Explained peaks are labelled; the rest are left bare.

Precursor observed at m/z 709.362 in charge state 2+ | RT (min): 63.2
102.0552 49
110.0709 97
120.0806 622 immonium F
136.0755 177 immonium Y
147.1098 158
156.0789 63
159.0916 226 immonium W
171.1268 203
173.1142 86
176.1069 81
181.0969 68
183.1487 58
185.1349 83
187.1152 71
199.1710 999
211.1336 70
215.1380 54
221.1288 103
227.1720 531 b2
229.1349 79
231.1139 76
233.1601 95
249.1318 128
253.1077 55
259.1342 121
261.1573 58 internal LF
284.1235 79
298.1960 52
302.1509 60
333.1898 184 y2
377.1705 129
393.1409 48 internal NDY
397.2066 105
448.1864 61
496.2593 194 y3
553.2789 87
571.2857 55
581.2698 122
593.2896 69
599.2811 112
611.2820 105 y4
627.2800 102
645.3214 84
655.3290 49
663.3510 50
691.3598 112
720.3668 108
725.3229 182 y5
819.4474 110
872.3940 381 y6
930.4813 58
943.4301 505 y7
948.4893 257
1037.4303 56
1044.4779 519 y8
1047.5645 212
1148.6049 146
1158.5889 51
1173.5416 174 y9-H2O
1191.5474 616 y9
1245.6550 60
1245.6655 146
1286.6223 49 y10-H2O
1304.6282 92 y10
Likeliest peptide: ILFTAFNDYWK
How sure: very high, 99%
Alternatives: none
Modifications: none | Calculated monoisotopic mass: 1416.7078 Da | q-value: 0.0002 | Observed mass: 1416.709 Da | Termini: one end was not made by the enzyme | Residues the ladder does not order: W10-K11

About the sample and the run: Enzyme used for proteolysis: trypsin.